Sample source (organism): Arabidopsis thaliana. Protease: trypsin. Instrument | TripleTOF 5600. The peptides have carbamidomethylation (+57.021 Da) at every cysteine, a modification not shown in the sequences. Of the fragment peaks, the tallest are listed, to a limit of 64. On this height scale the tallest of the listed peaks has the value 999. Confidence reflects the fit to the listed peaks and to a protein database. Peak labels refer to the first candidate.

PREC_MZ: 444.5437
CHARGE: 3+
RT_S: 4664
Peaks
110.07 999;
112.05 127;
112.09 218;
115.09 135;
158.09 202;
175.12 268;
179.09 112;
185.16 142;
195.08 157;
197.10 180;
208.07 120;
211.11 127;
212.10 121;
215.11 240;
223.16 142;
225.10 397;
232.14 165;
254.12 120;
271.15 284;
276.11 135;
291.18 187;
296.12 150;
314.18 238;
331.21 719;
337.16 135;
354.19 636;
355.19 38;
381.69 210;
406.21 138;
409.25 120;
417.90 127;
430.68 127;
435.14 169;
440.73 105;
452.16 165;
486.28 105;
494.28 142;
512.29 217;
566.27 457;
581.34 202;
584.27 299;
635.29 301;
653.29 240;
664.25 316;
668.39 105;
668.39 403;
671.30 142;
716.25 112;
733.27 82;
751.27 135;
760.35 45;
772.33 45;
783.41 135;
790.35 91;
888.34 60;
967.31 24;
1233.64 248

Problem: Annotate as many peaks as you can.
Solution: 110.07 is immonium H; 112.09 is immonium R-NH3; 158.09 is y(1)-NH3+; 175.12 is y(1)+; 225.10 is int SH; 232.14 is y(2)+; 271.15 is b(2)+; 291.18 is y(5)++; 314.18 is y(3)-NH3+; 331.21 is y(3)+; 354.19 is b(3)-H3PO4+; 435.14 is b(3)-NH3+; 440.73 is y(8)++; 452.16 is b(3)+; 566.27 is b(5)-H3PO4+; 581.34 is y(5)+; 653.29 is b(6)-H3PO4+; 664.25 is b(5)+; 668.39 is y(6)+; 733.27 is b(6)-H2O+; 751.27 is b(6)+; 783.41 is y(7)+; 790.35 is b(7)-H3PO4+; 888.34 is b(7)+

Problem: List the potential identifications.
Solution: {"NRT(ph)PDSHLVGR": "99%"}

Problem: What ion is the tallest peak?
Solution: Ion: immonium H. m/z: 110.07. Corresponds to the immonium ion of histidine.

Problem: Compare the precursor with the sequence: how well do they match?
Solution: Since the calculated m/z is 444.5454, the error works out to -3.8 ppm.

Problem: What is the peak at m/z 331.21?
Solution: At m/z 331.21 the ion is y(3)+, which denotes the last 3 residues (VGR), charge 1+.